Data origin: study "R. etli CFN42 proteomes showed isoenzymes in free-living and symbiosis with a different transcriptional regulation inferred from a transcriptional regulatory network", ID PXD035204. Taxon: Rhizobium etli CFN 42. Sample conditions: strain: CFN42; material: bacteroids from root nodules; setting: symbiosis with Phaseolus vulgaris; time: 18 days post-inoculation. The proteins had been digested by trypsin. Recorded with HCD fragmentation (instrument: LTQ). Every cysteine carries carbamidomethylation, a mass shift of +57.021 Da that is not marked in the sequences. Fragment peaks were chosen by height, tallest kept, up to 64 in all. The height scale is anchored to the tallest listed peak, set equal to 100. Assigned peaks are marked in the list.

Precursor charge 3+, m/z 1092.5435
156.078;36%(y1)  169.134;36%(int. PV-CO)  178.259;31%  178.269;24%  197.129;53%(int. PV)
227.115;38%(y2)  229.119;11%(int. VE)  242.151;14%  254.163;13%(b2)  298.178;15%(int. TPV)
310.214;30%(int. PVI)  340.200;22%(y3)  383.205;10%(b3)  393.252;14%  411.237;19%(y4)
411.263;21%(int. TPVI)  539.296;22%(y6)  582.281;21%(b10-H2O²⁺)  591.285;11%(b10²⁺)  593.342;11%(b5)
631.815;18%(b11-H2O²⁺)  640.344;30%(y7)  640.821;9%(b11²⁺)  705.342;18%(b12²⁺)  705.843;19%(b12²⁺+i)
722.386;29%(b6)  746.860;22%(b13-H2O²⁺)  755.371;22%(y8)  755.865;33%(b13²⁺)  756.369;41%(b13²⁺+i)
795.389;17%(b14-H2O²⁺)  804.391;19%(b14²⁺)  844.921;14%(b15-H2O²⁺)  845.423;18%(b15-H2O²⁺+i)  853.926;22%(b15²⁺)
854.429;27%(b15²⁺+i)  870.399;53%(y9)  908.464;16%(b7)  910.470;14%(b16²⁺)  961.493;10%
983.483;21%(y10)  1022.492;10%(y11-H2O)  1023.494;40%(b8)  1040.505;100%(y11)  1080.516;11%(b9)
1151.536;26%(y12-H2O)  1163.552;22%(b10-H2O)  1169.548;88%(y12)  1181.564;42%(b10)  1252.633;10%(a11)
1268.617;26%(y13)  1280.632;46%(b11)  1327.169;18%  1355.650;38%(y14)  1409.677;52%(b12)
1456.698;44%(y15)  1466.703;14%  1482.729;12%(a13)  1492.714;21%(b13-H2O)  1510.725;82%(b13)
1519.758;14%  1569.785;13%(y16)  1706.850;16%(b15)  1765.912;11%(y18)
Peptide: RPEPIEWDGTVETPVITSVEGLDDTGAAIAH (99%)
Elemental formula: C143H223N37O51
Theoretical neutral mass: 3274.5994 Da
Mass error: +2.8 ppm
Explained intensity: 92%
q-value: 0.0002
Protein: Lon protease (lon, Q2K9U5)
Residues: 775-805
Protein's organism: Rhizobium etli
Precursor neutral mass: 3274.609 Da
Order not fixed by the main ion series: R1-P2, P4-I5, G26-A27